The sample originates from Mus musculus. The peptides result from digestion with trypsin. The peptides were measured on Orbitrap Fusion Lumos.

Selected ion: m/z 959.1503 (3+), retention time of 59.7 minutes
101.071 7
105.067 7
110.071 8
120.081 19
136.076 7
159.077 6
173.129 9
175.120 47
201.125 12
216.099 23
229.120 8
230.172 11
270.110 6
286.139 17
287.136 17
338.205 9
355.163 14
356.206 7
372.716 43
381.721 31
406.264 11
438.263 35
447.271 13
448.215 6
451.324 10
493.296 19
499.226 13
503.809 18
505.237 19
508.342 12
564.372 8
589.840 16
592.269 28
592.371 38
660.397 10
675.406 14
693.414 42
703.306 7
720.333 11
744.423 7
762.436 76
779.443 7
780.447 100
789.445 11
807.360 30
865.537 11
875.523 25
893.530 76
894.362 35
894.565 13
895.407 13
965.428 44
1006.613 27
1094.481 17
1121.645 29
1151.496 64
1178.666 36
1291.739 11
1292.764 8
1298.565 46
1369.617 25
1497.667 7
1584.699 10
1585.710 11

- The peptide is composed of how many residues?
  It has 26 residues.

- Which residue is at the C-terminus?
  Arginine (R).

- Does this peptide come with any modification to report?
  Yes. Modification list: a TMTpro tag on the N-terminus.

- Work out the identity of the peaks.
  101.07 = imm(Q), 120.08 = imm(F), 159.08 = internal AS, 173.13 = internal VT-CO, 175.12 = y1, 201.13 = internal VT, 216.10 = y4-NH3^2+, 229.12 = internal LD, 286.14 = internal LDG, 287.14 = internal SQA, 406.26 = b1, 448.22 = y4, 493.30 = b2, 505.24 = y5, 564.37 = a3, 592.27 = y6, 592.37 = b3, 675.41 = b4-H2O, 693.41 = b4, 703.31 = y7-NH3, 720.33 = y7, 762.44 = b5-H2O, 780.45 = b5, 807.36 = y8, 865.54 = a6, 875.52 = b6-H2O, 893.53 = b6, 965.43 = y10, 1006.61 = b7, 1094.48 = y11, 1121.65 = b8, 1151.50 = y12, 1178.67 = b9, 1291.74 = b10, 1298.57 = y13, 1369.62 = y14, 1497.67 = y15, 1584.70 = y16, 1585.71 = y16 isotope

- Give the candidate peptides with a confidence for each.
  1. [TMTpro]-TSVTSLLDGLSQAFGEASSQSGGTDR (99%)

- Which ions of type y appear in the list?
  y1, y4, y5, y6, y7, y8, y10, y11, y12, y13, y14, y15 and y16.

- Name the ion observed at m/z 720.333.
  The peak at m/z 720.333 is assigned to y7, which represents the last 7 residues (QSGGTDR), charge 1+.